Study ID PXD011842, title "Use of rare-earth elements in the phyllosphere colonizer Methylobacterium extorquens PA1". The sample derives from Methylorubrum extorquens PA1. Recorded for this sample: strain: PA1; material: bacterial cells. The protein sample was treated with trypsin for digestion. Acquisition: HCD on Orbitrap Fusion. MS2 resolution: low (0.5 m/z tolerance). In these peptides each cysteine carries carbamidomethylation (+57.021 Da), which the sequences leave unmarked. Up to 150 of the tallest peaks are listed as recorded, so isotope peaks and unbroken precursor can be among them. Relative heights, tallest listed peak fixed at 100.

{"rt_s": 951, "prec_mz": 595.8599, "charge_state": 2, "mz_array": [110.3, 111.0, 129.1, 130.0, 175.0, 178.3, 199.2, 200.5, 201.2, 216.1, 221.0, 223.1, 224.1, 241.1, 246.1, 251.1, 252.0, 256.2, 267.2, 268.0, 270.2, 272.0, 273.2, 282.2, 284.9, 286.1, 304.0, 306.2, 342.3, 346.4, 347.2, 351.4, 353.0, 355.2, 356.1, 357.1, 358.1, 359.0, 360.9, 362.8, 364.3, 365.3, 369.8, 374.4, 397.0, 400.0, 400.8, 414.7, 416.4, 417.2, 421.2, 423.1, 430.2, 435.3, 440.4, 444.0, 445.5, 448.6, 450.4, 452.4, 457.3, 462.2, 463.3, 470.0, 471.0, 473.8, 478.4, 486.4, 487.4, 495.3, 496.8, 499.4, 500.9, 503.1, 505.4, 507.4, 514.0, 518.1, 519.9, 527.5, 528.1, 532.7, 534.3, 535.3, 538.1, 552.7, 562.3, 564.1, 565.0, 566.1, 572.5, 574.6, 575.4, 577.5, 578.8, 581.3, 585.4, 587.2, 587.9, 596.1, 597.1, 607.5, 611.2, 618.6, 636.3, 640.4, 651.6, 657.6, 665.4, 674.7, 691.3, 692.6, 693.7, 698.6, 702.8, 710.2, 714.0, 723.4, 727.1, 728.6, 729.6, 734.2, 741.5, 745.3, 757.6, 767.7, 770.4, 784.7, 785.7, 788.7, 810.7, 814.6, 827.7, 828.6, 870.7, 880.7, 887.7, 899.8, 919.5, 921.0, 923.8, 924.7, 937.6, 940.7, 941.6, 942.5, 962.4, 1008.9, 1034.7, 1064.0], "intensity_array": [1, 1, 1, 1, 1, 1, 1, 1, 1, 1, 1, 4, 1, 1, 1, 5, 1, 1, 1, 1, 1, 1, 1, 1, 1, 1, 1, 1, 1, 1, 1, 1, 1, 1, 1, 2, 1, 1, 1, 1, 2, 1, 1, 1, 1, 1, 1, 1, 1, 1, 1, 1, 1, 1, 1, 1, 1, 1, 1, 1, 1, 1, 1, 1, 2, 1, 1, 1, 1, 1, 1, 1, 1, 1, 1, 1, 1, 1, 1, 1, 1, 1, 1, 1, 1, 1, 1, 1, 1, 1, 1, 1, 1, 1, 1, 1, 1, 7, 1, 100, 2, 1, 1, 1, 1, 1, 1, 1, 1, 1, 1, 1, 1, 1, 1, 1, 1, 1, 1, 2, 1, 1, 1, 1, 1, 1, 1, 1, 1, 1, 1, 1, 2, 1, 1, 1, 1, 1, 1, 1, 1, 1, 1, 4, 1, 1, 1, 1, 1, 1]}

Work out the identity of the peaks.
- p-H2O++, 587.2
- b2+, 251.1
- y9+, 940.7
- a2+, 223.1
- y8+, 827.7
- b3+, 364.3
- y9++, 471.0
- y7+, 728.6
- y10++, 527.5
- b4+, 463.3
- y6+, 657.6
- b3-H2O+, 346.4
- b5+, 534.3
- y4+, 499.4
- y9+ M+1, 941.6
- y8+ M+1, 828.6
- b7+, 692.6
- y7+ M+1, 729.6
- b3+ M+1, 365.3

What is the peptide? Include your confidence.
HIIVATGARPR
Match confidence: firm, 99%
Runners-up: none in contention

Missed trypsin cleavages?
No missed sites.

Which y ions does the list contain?
y4, y6, y7, y8, y9 and y10.